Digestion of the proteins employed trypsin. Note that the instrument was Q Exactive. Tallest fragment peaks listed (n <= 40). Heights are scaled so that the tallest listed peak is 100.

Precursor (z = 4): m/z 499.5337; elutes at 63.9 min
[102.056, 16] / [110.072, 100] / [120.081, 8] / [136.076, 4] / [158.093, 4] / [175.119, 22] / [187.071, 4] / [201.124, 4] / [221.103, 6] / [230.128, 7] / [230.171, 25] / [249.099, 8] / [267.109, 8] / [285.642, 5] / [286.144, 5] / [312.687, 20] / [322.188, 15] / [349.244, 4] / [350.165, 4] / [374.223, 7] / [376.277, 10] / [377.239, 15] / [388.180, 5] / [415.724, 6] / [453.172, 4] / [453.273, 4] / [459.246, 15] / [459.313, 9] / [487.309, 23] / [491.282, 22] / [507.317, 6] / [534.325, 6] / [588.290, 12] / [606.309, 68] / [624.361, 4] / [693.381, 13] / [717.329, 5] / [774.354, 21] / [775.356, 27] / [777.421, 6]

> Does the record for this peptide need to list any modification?
Modified: yes (a TMT 6/10/11-plex tag on the N-terminus and a TMT 6/10/11-plex tag on K14).

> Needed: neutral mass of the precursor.
1994.106 Da. Working: subtract the proton mass 1.00728 from the m/z, then multiply by 4.

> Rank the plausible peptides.
(+229.16)-SGIHVLSIEHGEMK(+229.16)
Conf.: 99%

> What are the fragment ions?
| m/z | ion |
|---|---|
| 102.056 | immonium E |
| 110.072 | immonium H |
| 230.171 | tag ion |
| 312.687 | b4++ |
| 374.223 | b2 |
| 376.277 | y1 |
| 415.724 | y5++ |
| 453.172 | int(EHGE) |
| 453.273 | b7-H2O++ |
| 459.313 | a3 |
| 487.309 | b3 |
| 507.317 | y2 |
| 624.361 | b4 |
| 693.381 | y4 |
Further peaks fit a co-eluting peptide: (+229.16)-FNDLGEEHFR (3+), giving y1 175.119, y2 322.188, y3 459.246, b2 491.282, y4 588.290, b3 606.309, y5 717.329, y6 774.354